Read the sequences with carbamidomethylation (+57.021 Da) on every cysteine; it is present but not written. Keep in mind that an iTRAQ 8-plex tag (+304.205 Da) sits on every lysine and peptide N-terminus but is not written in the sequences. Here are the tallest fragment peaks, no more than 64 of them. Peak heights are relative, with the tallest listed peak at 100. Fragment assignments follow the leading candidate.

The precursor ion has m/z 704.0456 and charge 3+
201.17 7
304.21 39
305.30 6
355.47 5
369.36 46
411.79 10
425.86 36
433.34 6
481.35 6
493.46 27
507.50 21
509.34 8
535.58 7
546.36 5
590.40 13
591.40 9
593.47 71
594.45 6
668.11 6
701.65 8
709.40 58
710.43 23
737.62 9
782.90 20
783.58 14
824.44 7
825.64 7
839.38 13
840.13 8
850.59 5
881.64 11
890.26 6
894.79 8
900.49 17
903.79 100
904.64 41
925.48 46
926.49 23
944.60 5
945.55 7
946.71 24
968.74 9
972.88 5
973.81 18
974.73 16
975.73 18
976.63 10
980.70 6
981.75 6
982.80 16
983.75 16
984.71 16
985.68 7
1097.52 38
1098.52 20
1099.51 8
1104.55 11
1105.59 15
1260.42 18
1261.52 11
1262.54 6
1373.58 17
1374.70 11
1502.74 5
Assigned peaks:
  304.21 y2
  355.47 y5²⁺
  369.36 b1²⁺
  425.86 b2²⁺
  433.34 y3
  507.50 b3²⁺
  546.36 y4
  593.47 b5²⁺
  701.65 b7²⁺
  709.40 y5
  710.43 y5 M+1
  737.62 b1
  782.90 b8²⁺
  824.44 y6
  839.38 b9²⁺
  850.59 b2
  903.79 b10²⁺
  925.48 y7
  926.49 y7 M+1
  968.74 b11²⁺
  1097.52 y9
  1098.52 y9 M+1
  1373.58 y11
  1374.70 y11 M+1
Proposed sequence: KLYGDTDYLEER (0.99)
PTMs: only the fixed ones | Chemical formula: C80[13C]14H148N22[15N]2O30 | Theoretical neutral mass: 2109.1204 Da | Precursor mass error: -2.6 ppm | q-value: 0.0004 | From protein: CTP synthase (Ctps1, A0ABK0L143) | Observed mass: 2109.115 Da

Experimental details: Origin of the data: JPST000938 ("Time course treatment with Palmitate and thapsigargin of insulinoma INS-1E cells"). Organism of origin: Rattus rattus. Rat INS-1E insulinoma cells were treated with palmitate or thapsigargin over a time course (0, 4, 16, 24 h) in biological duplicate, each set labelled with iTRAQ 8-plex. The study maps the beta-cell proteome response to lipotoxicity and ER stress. The sample: material: INS-1E insulinoma cells; strain: INS-1E. The proteins had been digested by trypsin. Recorded with CID fragmentation (instrument: LTQ Orbitrap Velos). Low-resolution MS/MS; allow 0.5 m/z on fragment masses.